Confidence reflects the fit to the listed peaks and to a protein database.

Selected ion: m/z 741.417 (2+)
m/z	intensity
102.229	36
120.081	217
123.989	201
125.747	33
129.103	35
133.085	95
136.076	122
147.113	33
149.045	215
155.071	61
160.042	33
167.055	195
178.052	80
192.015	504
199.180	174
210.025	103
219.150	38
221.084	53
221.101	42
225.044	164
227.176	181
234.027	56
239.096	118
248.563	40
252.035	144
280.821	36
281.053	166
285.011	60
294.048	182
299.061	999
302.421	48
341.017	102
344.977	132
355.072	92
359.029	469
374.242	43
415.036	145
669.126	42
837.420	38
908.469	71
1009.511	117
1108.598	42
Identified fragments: y1 at 147.113, y7 at 837.420, y8 at 908.469, y9 at 1009.511, y10 at 1108.598, b2 at 227.176, b3 at 374.242, y1-H2O at 129.103, a2 at 199.180, imm(F) at 120.081
First choice: ILFVTAELSDFVK - confident, 99%
Modified residues: none | Calculated monoisotopic mass: 1480.8177 Da | Matched intensity: 16% | Cleavages seen: 6 of 12 | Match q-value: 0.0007 | Neutral mass: 1480.819 Da | Stretches of unproven order: E7-V12

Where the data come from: Digestion: trypsin. Instrument | Orbitrap Fusion. Where isotope peaks gave a fragment's charge, it was converted to its singly charged m/z.